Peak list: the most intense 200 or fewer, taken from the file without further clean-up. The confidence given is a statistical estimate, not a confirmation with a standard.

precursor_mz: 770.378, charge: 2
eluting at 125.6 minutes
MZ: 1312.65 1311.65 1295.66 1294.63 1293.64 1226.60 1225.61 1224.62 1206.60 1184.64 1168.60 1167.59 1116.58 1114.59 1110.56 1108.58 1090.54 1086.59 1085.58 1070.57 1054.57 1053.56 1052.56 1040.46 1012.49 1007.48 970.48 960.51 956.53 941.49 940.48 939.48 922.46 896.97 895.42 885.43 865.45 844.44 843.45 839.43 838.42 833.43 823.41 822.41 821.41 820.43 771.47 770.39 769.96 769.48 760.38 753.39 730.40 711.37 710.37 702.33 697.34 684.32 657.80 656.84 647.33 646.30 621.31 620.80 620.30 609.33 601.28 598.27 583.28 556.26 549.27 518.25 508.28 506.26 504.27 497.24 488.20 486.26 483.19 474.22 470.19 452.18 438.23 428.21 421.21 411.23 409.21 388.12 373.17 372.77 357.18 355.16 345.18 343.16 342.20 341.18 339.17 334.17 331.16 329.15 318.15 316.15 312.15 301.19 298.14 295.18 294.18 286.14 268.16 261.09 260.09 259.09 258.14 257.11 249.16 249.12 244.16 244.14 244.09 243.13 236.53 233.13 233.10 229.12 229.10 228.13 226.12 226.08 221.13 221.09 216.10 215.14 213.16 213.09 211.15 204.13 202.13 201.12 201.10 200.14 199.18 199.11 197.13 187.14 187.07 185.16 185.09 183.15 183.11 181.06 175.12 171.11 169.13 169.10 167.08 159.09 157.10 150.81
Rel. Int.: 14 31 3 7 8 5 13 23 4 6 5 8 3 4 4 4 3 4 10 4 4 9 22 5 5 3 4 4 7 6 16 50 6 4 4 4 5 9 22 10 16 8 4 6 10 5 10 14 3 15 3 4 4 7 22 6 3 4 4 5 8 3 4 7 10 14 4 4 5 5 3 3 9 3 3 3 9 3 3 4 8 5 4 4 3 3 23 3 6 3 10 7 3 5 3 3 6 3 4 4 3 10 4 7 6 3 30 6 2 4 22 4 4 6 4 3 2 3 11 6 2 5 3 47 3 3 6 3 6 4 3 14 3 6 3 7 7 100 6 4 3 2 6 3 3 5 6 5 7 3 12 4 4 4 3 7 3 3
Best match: DLSGDLTQTTVDFK (99%)
Modifications: none; Molecular formula: C66H106N16O26; Theoretical neutral mass: 1538.7464 Da; Matched intensity: 54%; Peptide ends: one end was not made by the enzyme
Ion assignments:
m/z 187.14: int LT-CO
m/z 197.13: int LT-H2O
m/z 201.12: a2+
m/z 202.13: a2+ isotope
m/z 215.14: int LT
m/z 229.12: b2+
m/z 258.14: int LSG
m/z 260.09: int SGD
m/z 261.09: int SGD isotope
m/z 286.14: int GDL
m/z 294.18: y2+
m/z 295.18: y2+ isotope
m/z 298.14: b3-H2O+
m/z 316.15: b3+
m/z 331.16: int TQT
m/z 345.18: a4+
m/z 355.16: b4-H2O+
m/z 373.17: b4+
m/z 409.21: y3+
m/z 470.19: b5-H2O+
m/z 488.20: b5+
m/z 508.28: y4+
m/z 583.28: b6-H2O+
m/z 601.28: b6+
m/z 609.33: y5+
m/z 647.33: y12-H2O++
m/z 684.32: b7-H2O+
m/z 702.33: b7+
m/z 710.37: y6+
m/z 711.37: y6+ isotope
m/z 820.43: y7-H2O+
m/z 821.41: y7-NH3+
m/z 822.41: y7-NH3+ isotope
m/z 838.42: y7+
m/z 839.43: y7+ isotope
m/z 939.48: y8+
m/z 940.48: y8+ isotope
m/z 941.49: y8+ 2nd isotope
m/z 1052.56: y9+
m/z 1053.56: y9+ isotope
m/z 1054.57: y9+ 2nd isotope
m/z 1167.59: y10+
m/z 1168.60: y10+ isotope
m/z 1206.60: y11-H2O+
m/z 1224.62: y11+
m/z 1293.64: y12-H2O+
m/z 1311.65: y12+
m/z 1312.65: y12+ isotope

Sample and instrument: The sample was prepared from Aquifex aeolicus. Conditions of this sample: strain: VF5; material: cells; medium: SME mineral medium with thiosulfate under H2/CO2; time: late exponential phase; extract: total protein extract (5% SDS), S-Trap digestion. The digestion used trypsin. Spectra from Q Exactive, fragmentation method HCD.